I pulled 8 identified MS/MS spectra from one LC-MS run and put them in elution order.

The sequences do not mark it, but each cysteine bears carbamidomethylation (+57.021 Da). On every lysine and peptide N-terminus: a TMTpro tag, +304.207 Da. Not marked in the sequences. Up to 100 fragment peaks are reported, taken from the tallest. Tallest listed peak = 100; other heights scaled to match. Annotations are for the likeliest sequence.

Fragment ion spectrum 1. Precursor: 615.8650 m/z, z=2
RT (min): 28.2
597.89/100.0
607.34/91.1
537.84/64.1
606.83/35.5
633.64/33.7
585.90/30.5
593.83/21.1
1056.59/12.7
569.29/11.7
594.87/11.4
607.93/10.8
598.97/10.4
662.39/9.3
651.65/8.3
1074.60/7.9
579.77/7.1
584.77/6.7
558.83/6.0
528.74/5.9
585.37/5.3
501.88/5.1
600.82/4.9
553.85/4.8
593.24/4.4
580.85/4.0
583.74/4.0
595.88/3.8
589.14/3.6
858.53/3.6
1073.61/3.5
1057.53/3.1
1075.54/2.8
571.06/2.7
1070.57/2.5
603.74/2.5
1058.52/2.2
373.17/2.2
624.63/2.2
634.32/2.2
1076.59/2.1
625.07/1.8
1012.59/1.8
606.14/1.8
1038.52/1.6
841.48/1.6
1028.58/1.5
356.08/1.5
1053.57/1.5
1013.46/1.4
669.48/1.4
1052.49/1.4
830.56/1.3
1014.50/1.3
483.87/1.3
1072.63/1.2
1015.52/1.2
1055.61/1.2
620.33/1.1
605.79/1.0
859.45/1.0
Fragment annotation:
mz,ion
373.17,y3+
569.29,y5+
606.83,prec-H2O++
634.32,a3+
662.39,b3+
858.53,b5+
859.45,b5+ isotope
1056.59,b7+
1057.53,b7+ isotope
Likeliest peptide: SNRPVPTR 0.90
Formula: C46[13C]7H92N16[15N]2O15 | Protein: Glycogen debranching enzyme (KY5_2555c, A0A291Q7W4) | Precursor neutral mass: 1229.715 Da

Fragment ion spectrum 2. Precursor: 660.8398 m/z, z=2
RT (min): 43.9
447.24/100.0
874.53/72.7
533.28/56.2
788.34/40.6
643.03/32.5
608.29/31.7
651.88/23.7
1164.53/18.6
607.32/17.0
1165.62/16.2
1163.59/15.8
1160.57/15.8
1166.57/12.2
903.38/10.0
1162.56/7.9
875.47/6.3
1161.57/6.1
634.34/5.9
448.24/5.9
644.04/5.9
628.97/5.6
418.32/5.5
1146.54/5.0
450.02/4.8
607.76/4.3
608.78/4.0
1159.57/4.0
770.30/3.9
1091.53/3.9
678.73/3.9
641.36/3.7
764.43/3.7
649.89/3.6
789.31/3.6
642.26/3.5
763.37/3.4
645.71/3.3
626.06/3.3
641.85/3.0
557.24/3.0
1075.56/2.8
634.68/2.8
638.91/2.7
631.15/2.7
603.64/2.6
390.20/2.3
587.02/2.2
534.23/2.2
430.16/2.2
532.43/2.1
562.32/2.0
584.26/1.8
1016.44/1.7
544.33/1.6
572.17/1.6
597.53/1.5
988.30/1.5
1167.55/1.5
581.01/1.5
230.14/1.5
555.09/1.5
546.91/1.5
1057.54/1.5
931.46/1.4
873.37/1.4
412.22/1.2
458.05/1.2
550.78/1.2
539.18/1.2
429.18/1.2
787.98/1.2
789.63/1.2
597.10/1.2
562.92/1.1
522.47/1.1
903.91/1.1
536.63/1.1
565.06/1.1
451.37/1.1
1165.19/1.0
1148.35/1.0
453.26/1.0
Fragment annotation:
mz,ion
390.20,y4+
418.32,b1+
430.16,y5-NH3+
447.24,y5+
448.24,y5+ isotope
533.28,b2+
534.23,b2+ isotope
634.34,a3+
641.36,y7-H2O+
651.88,prec-H2O++
770.30,y8-H2O+
788.34,y8+
789.31,y8+ isotope
874.53,b5+
875.47,b5+ isotope
903.38,y9+
1075.56,b8+
1146.54,b9+
Likeliest peptide: LDEPDGGSAR 0.99
Formula: C48[13C]7H90N14[15N]2O21 | Protein: PAS domain-containing protein (KY5_6797, A0A291QK52) | Precursor neutral mass: 1319.665 Da

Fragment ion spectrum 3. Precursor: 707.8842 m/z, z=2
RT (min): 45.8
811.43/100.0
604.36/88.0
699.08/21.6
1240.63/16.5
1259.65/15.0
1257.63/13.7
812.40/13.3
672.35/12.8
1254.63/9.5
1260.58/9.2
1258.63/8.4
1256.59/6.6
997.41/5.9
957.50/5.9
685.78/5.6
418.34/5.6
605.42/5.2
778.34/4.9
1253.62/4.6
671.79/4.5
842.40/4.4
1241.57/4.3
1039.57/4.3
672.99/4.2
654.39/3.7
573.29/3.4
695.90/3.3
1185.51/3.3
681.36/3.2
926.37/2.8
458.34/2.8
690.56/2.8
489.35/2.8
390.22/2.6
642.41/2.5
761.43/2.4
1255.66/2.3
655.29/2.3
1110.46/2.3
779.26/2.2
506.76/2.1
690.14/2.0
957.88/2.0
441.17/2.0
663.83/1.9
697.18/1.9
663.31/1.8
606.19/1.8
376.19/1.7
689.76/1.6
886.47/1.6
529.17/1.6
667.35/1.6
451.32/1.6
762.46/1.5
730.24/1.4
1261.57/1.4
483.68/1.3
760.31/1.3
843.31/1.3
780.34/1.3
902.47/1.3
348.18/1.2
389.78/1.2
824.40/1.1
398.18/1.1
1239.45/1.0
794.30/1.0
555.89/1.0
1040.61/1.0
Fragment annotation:
mz,ion
573.29,y5+
642.41,b3+
699.08,prec-H2O++
842.40,b5+
843.31,b5+ isotope
1039.57,y9+
1040.61,y9+ isotope
1240.63,b9+
1241.57,b9+ isotope
Likeliest peptide: AHEAELGLDR 0.90
Formula: C54[13C]7H100N16[15N]2O20 | Protein: GCN5-related N-acetyltransferase (KY5_6529c, A0A291QJ46) | Precursor neutral mass: 1413.754 Da

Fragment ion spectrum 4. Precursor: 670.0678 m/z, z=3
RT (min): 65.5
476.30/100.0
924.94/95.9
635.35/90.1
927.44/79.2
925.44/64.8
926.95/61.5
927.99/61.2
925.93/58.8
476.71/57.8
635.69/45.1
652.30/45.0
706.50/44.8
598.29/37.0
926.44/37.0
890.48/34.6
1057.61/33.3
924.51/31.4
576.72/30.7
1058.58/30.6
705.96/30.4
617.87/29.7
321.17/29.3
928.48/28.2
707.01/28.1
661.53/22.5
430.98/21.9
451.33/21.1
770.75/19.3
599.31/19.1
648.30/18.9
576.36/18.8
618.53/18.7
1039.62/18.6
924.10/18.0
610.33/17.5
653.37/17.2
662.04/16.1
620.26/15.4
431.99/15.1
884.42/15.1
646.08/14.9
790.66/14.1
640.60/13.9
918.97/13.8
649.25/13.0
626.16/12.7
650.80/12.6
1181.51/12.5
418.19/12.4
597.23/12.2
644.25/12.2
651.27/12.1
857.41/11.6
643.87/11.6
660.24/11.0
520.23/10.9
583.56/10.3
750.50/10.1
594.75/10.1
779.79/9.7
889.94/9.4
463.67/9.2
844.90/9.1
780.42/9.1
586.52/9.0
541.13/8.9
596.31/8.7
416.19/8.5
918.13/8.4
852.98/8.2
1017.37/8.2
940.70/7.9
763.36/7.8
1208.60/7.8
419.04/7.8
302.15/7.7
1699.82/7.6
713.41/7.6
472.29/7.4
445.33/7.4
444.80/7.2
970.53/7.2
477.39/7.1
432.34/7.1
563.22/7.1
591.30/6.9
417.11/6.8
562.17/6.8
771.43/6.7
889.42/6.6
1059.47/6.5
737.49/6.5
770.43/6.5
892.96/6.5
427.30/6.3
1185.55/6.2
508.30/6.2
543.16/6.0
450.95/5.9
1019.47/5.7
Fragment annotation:
mz,ion
451.33,y1+
476.30,b3++
576.72,b5++
598.29,y2+
599.31,y2+ isotope
620.26,b6++
648.30,b7++
705.96,b8++
713.41,y3+
737.49,b1+
770.43,y4+
779.79,b9++
857.41,y5+
970.53,y6+
1057.61,y7+
Likeliest peptide: KVDSLSGDFK 0.99
Formula: C72[13C]21H153N15[15N]6O26 | Protein: L-arabinose-binding periplasmic protein AraF (KY5_6183, A0A291QHL6) | Precursor neutral mass: 2007.182 Da

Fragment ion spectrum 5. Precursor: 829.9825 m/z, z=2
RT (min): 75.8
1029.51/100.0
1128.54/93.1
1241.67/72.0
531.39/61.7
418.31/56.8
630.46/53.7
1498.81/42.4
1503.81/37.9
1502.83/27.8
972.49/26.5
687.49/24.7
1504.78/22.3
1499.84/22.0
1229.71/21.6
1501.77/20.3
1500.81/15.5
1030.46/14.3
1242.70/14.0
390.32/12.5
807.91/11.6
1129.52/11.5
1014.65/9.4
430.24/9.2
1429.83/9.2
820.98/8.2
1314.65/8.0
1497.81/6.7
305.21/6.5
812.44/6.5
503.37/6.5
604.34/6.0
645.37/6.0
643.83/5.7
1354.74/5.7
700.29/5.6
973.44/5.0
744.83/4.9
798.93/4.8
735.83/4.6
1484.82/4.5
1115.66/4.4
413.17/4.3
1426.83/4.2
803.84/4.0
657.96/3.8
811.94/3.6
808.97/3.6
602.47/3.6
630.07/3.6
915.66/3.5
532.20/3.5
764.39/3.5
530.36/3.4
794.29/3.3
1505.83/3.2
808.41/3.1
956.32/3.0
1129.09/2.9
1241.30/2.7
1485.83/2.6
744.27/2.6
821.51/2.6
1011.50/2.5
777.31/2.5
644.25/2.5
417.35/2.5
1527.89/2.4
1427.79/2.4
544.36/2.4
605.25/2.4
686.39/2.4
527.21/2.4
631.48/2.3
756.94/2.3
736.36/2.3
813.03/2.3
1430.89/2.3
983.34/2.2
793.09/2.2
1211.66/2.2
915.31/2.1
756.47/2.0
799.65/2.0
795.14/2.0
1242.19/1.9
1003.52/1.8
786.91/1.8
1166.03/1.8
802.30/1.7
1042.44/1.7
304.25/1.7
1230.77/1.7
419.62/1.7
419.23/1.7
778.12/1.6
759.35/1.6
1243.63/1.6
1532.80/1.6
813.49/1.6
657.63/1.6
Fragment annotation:
mz,ion
390.32,a1+
413.17,y4-NH3+
418.31,b1+
419.23,b1+ isotope
430.24,y4+
503.37,a2+
527.21,y5-NH3+
531.39,b2+
532.20,b2+ isotope
544.36,y5+
602.47,a3+
630.46,b3+
631.48,b3+ isotope
645.37,y6+
687.49,b4+
756.47,a5+
820.98,prec-H2O++
915.66,b6+
972.49,y9+
973.44,y9+ isotope
1011.50,y10-H2O+
1014.65,b7+
1029.51,y10+
1030.46,y10+ isotope
1115.66,b8+
1128.54,y11+
1211.66,b9-H2O+
1229.71,b9+
1230.77,b9+ isotope
1241.67,y12+
1484.82,b12+
1485.83,b12+ isotope
Likeliest peptide: LIVGPMVTNPGTR 0.99
Formula: C67[13C]7H128N18[15N]2O20S | Protein: N5,N10-methylenetetrahydromethanopterin reductase-related protein (KY5_6757, A0A291QK15) | Precursor neutral mass: 1657.950 Da

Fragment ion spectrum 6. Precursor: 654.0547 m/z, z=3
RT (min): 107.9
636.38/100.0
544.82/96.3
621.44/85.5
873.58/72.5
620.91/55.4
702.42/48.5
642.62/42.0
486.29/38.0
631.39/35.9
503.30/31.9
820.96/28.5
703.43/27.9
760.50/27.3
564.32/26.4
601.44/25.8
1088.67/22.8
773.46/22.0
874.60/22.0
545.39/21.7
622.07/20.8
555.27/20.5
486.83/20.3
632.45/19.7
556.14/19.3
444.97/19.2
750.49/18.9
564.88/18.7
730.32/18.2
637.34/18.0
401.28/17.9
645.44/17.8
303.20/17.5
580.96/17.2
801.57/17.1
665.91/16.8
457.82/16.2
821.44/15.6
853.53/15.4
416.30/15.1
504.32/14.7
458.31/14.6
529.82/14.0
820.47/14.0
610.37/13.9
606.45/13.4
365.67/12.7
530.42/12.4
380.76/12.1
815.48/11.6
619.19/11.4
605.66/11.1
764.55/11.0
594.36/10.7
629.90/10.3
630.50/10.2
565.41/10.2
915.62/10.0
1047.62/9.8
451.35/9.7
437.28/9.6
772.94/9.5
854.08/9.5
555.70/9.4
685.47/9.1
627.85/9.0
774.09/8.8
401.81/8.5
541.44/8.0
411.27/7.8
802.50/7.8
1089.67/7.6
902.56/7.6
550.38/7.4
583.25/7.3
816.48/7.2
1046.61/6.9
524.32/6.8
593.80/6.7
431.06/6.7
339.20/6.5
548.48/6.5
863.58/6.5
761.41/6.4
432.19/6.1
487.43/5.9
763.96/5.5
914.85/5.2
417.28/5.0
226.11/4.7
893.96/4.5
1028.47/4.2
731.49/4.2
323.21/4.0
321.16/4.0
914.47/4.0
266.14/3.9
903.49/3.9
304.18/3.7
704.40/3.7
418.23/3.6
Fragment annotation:
mz,ion
303.20,y2+
416.30,y3+
417.28,y3+ isotope
503.30,y4+
529.82,b8++
620.91,b10-H2O++
629.90,b10++
631.39,y5+ or b3+
702.42,y6+
703.43,y6+ isotope
772.94,b13++
801.57,b5+
802.50,b5+ isotope
815.48,y7+
816.48,y7+ isotope
902.56,y8+
903.49,y8+ isotope
914.47,b6+
1046.61,y10+
Likeliest peptide: NVLVALGSSIAQSLQR 0.90
Formula: C79[13C]7H151N23[15N]2O26 | Protein: protein-serine/threonine phosphatase (KY5_7402, A0A291QKR9) | Precursor neutral mass: 1959.142 Da

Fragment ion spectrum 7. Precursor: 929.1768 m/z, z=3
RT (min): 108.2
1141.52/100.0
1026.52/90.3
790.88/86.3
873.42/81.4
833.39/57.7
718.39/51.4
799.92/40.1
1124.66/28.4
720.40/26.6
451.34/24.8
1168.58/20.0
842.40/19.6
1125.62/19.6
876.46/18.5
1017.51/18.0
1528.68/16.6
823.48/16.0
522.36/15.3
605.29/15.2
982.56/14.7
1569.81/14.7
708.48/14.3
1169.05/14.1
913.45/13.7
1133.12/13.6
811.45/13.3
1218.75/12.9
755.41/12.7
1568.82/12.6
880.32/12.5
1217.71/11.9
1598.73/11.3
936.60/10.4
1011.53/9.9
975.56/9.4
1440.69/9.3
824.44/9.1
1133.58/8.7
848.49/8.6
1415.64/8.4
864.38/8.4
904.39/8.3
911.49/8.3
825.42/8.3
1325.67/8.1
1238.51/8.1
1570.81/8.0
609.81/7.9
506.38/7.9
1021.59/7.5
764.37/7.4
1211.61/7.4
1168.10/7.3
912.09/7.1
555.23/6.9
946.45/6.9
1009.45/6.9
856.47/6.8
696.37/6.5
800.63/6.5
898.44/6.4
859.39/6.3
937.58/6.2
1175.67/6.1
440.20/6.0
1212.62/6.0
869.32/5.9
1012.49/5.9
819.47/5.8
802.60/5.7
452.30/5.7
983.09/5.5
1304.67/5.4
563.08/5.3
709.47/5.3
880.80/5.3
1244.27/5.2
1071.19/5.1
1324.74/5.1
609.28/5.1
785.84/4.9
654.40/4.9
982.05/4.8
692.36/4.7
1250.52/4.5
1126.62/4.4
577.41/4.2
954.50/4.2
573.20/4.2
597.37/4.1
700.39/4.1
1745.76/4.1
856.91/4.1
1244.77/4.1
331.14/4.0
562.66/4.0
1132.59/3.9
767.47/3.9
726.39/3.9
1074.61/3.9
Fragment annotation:
mz,ion
451.34,y1+
452.30,y1+ isotope
522.36,y2+
708.48,y3+
709.47,y3+ isotope
720.40,b10++
726.39,b3+
823.48,y4+
824.44,y4+ isotope
833.39,b12++
898.44,b5+
936.60,y5+
937.58,y5+ isotope
982.05,b15++
1011.53,b6+
1012.49,b6+ isotope
1021.59,y16-H2O++
1124.66,b7+
1125.62,b7+ isotope
1132.59,b17++
1168.58,b18++
1211.61,b8+
1212.62,b8+ isotope
1217.71,y8+
1324.74,b9+
1568.82,b11+
1569.81,b11+ isotope
Likeliest peptide: NFCTALISLDEPAILDWAK 0.90
Formula: C115[13C]14H203N25[15N]4O36S | Protein: Long-chain-fatty-acid--CoA ligase (KY5_2677c, A0A291Q882) | Precursor neutral mass: 2784.509 Da

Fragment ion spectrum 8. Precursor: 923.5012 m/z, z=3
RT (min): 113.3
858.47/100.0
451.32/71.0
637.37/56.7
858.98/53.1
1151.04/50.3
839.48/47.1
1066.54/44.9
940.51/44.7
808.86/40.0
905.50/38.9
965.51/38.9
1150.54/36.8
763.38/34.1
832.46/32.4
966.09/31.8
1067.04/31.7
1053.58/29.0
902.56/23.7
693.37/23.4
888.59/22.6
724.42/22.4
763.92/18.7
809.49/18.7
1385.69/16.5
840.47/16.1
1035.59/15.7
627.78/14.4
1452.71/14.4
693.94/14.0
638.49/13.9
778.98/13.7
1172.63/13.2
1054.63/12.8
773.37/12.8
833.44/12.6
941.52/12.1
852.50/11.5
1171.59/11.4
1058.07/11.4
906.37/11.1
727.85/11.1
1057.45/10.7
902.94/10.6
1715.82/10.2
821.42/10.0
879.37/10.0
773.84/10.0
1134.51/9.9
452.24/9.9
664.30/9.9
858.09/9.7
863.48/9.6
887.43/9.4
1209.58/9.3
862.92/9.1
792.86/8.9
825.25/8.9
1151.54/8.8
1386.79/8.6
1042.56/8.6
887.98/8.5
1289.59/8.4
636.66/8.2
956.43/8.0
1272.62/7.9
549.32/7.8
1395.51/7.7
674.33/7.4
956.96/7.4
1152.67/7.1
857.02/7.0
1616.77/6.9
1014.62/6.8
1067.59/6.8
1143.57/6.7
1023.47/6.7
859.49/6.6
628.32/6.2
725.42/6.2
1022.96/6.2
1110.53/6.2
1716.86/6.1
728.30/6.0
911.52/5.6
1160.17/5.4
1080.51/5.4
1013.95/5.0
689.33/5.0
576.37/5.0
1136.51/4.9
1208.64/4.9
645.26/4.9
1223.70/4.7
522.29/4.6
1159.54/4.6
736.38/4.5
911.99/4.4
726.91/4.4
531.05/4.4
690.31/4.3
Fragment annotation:
mz,ion
451.32,y1+
452.24,y1+ isotope
549.32,b2+
637.37,y2+
638.49,y2+ isotope
664.30,b3+
693.37,b10++
724.42,y3+
725.42,y3+ isotope
773.37,b11++
808.86,b12++
821.42,y4-H2O+
832.46,b5+
833.44,b5+ isotope
839.48,y4+
840.47,y4+ isotope
858.47,b13++
940.51,y5+
941.52,y5+ isotope
965.51,b15++
1022.96,b16++
1035.59,y6-H2O+
1042.56,b7+
1053.58,y6+
1054.63,y6+ isotope
1066.54,b17++
1110.53,y17++
1143.57,b8+
1150.54,b18-H2O++
1159.54,b18++
1223.70,y8+
1272.62,b9+
1385.69,b10+
1386.79,b10+ isotope
1616.77,b12+
1715.82,b13+
1716.86,b13+ isotope
Likeliest peptide: MLDPAPLTEICAVLTDSWK 0.99
Formula: C112[13C]14H204N24[15N]4O36S2 | Protein: Siderophore biosynthesis non-ribosomal peptide synthetase modules, Bacillibactin synthetase component F (KY5_0912, A0A291Q2E3) | Precursor neutral mass: 2767.482 Da

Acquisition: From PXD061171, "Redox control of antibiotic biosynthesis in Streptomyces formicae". Sample organism: Streptomyces formicae. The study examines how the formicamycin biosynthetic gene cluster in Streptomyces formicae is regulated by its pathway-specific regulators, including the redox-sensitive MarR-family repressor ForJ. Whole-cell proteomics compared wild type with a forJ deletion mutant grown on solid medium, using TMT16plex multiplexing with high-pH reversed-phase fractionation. Sample conditions: material: whole-cell biomass; medium: SFM agar; time: 5 days growth. Protease for the digest: trypsin. Fragmentation was carried out by CID, with Orbitrap Eclipse as the instrument. Fragments were measured at unit resolution, so match them within 0.5 m/z.